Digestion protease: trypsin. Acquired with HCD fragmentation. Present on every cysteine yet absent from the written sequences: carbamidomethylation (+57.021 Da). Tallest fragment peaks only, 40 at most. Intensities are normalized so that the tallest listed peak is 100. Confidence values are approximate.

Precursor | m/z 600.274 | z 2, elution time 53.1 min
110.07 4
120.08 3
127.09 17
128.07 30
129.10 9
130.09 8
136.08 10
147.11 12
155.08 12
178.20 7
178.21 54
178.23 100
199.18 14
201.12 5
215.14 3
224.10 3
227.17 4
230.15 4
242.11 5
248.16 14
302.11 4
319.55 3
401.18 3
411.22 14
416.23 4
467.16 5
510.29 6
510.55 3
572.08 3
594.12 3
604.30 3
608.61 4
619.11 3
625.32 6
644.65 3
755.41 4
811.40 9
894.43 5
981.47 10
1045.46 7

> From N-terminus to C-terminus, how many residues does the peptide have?
The peptide has 10 residues.

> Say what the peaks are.
127.09 = a2; 248.16 = y2; 411.22 = y3; 147.11 = y1; 155.08 = b2; 981.47 = y8-CH4SO; 136.08 = immonium Y; 129.10 = y1-H2O; 811.40 = y6; 130.09 = y1-NH3; 1045.46 = y8; 625.32 = y5; 510.29 = y4; 894.43 = y7-CH4SO; 242.11 = b3; 230.15 = y2-H2O; 401.18 = internal WDV; 224.10 = b3-H2O

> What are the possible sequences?
GPSM[Oxidation]WDVYTK (high, 99%)